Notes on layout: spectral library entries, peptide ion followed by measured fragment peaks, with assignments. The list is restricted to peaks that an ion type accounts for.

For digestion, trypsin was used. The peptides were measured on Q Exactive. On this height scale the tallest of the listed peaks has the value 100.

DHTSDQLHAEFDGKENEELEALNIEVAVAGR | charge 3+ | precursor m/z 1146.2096
{928.518, 100.0} = y9
{1112.637, 77.5} = y11
{1041.603, 62.7} = y10
{1241.680, 54.7} = y12
{473.280, 41.4} = y5
{572.349, 38.7} = y6
{253.093, 37.7} = b2
{934.402, 33.5} = b8
{556.198, 32.3} = b5
{701.394, 30.5} = y7
{1134.484, 29.2} = b10
{1354.765, 29.0} = y13
{814.476, 27.3} = y8
{1140.525, 26.8} = prec-NH3³⁺
{402.245, 23.7} = y4
{1396.574, 23.5} = b12
{797.343, 22.7} = b7
{1005.435, 21.6} = b9
{1483.810, 17.9} = y14
{110.071, 16.4} = imm. H
{354.139, 15.2} = b3
{175.118, 15.0} = y1
{232.140, 12.7} = y2
{538.188, 12.6} = b5-H2O
{1198.515, 12.1} = b21²⁺
{684.257, 11.3} = b6
{977.411, 10.7} = b17²⁺
{225.098, 10.2} = a2
{1033.415, 9.9} = b18-NH3²⁺
{1021.031, 9.5} = y19²⁺
{1281.540, 9.4} = b11
{423.159, 9.0} = b4-H2O
{1255.055, 8.6} = b22²⁺
{1140.200, 8.4} = prec-H2O³⁺
{441.172, 8.3} = b4
{1726.894, 8.1} = y16
How sure: very strong